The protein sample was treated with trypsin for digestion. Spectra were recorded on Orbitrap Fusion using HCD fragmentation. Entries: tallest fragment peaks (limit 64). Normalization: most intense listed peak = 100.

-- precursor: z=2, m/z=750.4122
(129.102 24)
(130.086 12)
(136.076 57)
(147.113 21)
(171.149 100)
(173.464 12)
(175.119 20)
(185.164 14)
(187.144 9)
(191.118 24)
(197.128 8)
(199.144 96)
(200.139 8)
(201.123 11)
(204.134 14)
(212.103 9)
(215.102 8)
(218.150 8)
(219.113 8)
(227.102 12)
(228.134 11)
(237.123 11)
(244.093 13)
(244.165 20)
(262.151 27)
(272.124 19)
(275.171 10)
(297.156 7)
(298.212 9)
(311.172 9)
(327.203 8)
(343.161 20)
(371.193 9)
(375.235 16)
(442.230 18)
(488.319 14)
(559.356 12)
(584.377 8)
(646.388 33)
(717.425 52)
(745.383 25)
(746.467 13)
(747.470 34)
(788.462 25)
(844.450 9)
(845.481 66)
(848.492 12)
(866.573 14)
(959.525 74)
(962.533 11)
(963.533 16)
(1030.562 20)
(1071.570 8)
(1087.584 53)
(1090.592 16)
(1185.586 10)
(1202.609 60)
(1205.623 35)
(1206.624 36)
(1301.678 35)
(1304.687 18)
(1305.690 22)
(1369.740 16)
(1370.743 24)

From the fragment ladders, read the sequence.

Precursor (2+) at m/z 750.4122: neutral mass 1498.810 Da.

y fragments, read from the C-terminus, starting with one water and one proton (19.018):
y1 175.119: +156.101 = R
y2 262.151: +87.032 = S
y3 375.235: +113.084 = L/I
y4 488.319: +113.084 = L/I
y5 559.356: +71.037 = A
y6 646.388: +87.032 = S
y7 717.425: +71.037 = A
y8 788.462: +71.037 = A
y9 845.481: +57.019 = G
y10 959.525: +114.044 = N
y11 1030.562: +71.037 = A
y12 1087.584: +57.022 = G
y13 1202.609: +115.025 = D
y14 1301.678: +99.069 = V
Delta mass, final y ion to intact peptide (MH+): 198.14 = possibly V + V

From a start of one proton (1.007), the b ions read from the N-terminal end:
b2 199.144: +198.137 = possibly V + V
b3 298.212: +99.068 = V

That gives {198.137}VDGANGAASALLSR; these steps do not settle the rest. Read L as L or I.

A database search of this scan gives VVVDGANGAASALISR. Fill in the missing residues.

198.137 Da is VV, whose residues add up to 198.137.
The peptide's calculated mass is 1498.810 Da.

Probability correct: 99%
Annotation: 175.119 y1 | 262.151 y2 | 375.235 y3 | 488.319 y4 | 559.356 y5 | 646.388 y6 | 717.425 y7 | 788.462 y8 | 845.481 y9 | 959.525 y10 | 1030.562 y11 | 1087.584 y12 | 1202.609 y13 | 1301.678 y14 | 199.144 b2 | 298.212 b3 | 1185.586 y13-17 | 171.149 a2 | 201.123 IS internal | 215.102 VD internal | 244.093 DGA internal | 272.124 VDG internal | 343.161 VDGA internal | 371.193 VVDG internal